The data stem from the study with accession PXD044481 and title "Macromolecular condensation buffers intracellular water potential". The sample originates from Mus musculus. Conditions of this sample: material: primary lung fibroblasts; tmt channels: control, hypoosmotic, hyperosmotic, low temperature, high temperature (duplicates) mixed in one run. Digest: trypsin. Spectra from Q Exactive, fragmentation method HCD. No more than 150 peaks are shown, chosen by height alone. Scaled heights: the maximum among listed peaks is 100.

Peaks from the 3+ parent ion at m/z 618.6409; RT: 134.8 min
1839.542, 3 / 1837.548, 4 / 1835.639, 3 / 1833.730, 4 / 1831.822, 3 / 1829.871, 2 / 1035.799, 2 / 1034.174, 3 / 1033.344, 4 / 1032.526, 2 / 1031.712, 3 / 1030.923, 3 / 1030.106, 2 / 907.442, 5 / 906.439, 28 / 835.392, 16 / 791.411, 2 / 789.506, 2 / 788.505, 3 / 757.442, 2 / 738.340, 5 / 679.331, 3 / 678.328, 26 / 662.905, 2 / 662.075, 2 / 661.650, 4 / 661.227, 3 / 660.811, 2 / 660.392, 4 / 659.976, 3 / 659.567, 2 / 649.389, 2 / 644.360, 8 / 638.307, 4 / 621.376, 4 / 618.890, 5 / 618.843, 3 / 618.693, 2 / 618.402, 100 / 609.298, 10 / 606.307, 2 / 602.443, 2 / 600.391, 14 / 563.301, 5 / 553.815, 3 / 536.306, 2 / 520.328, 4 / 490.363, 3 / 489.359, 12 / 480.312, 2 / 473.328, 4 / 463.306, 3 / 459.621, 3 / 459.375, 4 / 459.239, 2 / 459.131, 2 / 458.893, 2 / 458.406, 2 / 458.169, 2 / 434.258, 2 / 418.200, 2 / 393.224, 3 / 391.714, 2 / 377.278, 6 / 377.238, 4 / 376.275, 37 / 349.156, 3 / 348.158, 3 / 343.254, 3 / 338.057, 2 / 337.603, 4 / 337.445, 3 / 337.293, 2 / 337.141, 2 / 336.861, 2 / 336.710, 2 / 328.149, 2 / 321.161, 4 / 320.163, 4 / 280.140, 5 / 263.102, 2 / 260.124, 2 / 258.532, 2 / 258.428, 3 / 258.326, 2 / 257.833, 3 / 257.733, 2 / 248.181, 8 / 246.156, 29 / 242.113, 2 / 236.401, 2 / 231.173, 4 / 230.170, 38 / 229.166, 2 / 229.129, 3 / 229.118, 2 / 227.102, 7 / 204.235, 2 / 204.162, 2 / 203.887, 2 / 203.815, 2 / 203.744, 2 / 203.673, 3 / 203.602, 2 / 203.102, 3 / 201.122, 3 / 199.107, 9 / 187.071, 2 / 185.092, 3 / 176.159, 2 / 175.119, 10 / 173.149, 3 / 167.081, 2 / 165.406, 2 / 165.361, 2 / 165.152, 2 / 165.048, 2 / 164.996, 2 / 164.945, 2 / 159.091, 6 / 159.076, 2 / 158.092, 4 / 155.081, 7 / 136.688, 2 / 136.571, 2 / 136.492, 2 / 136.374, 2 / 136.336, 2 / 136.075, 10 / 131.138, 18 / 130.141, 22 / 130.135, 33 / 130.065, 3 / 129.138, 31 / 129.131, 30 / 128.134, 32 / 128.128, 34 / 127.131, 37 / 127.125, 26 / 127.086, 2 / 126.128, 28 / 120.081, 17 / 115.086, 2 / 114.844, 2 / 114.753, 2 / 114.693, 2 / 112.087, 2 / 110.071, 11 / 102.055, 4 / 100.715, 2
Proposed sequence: [TMT6plex]-FGEDIDLPETFDAR, 99%
Modifications: a TMT 6/10/11-plex tag on the N-terminus; Share of listed intensity explained: 50%; Bond coverage: 11 of 13; Organism: Mus musculus
Interpreted peaks: whole tag (230.170) | tag reporter (127.131) | tag reporter (128.128) | tag reporter (130.135) | tag reporter (128.134) | tag reporter (129.138) | tag reporter (129.131) | y2 (246.156) | tag reporter (126.128) | b6 (906.439) | tag reporter (127.125) | b4 (678.328) | tag reporter (130.141) | tag reporter (131.138) | immonium F (120.081) | y7 (835.392) | y1 (175.119) | y5 (609.298) | y6 (738.340) | b3 (563.301) | b6 13C (907.442) | immonium E (102.055) | b1 (377.238) | y1-17 (158.092) | whole tag 13C (231.173) | b4 13C (679.331) | y2-17 (229.129) | b5 (791.411) | internal PET (328.149) | b2 (434.258) | immonium R-17 (112.087) | y7^2+ (418.200)